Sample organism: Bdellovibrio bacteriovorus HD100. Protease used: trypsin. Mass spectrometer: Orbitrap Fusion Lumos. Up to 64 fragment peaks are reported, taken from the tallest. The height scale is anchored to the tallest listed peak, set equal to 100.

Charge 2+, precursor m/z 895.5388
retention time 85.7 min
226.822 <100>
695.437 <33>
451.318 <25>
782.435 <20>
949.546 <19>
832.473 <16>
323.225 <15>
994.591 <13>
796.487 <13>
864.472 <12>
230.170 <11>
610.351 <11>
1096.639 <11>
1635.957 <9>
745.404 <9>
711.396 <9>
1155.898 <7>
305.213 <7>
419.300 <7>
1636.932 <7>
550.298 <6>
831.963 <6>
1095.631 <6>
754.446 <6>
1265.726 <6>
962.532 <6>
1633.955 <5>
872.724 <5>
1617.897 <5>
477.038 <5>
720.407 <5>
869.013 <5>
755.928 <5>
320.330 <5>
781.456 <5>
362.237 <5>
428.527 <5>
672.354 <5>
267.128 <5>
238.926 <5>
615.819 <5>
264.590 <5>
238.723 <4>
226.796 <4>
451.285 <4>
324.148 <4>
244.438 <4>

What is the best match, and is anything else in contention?
(+304.21)-GTFTALVTPFK(+304.21) (confidence 99%)

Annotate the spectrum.
y1 451.318
y3 695.437
y4 796.487
b1 362.237
b3 610.351
b4 711.396
b5 782.435
b7 994.591
b8 1095.631
whole tag 305.213